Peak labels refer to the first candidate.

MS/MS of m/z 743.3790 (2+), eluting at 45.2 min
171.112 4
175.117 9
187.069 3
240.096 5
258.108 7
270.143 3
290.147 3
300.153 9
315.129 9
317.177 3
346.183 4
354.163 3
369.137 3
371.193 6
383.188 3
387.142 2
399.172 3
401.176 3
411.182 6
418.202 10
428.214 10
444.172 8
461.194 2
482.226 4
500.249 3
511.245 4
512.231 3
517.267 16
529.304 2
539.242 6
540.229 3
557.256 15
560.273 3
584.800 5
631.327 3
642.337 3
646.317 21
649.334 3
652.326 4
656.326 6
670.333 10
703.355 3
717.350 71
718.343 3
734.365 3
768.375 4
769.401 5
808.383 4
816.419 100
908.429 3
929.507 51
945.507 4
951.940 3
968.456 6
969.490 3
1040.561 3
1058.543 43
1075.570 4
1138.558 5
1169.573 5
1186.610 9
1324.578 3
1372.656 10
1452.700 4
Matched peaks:
m/z 175.117: y1 +R
m/z 290.147: y2 +D
m/z 418.202: y3 +Q
m/z 517.267: y4 +V
m/z 646.317: y5 +E
m/z 717.350: y6 +A
m/z 816.419: y7 +V
m/z 929.507: y8 +I
m/z 1058.543: y9 +E
m/z 1186.610: y10 +Q
m/z 1372.656: y12 +GE
m/z 171.112: b2 +IG
m/z 300.153: b3 +E
m/z 428.214: b4 +Q
m/z 557.256: b5 +E
m/z 670.333: b6 +I
m/z 769.401: b7 +V
m/z 969.490: b9 +AE
m/z 401.176: y3-NH3
m/z 500.249: y4-NH3
m/z 1169.573: y10-NH3
m/z 584.800: y10-H2O^2
m/z 649.334: y11-H2O^2
m/z 411.182: b4-NH3
m/z 539.242: b5-H2O
m/z 540.229: b5-NH3
m/z 652.326: b6-H2O
m/z 734.365: parent-H2O^2
m/z 187.069: internal GE
m/z 240.096: internal EQ-H2O
m/z 258.108: internal EQ
m/z 315.129: internal GEQ
m/z 371.193: internal QEI
m/z 444.172: internal GEQE
Assignment: IGEQEIVAEVQDR, probability 99%
Mods: none | Molecular formula: C62H104N18O24 | Precursor error: -2.4 ppm | Residues whose order the peaks leave open: none

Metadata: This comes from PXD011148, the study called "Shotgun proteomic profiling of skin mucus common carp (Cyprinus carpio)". The specimen is from Cyprinus carpio. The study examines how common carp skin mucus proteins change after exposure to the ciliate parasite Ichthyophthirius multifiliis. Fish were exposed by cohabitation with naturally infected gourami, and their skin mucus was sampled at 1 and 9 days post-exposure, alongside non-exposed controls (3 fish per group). Recorded for this sample: material: skin mucus; treatment: Ichthyophthirius multifiliis exposure by cohabitation; time: 1 day post-exposure; group: exposed 1 day. Proteins were proteolysed with trypsin. Instrument = TripleTOF 5600.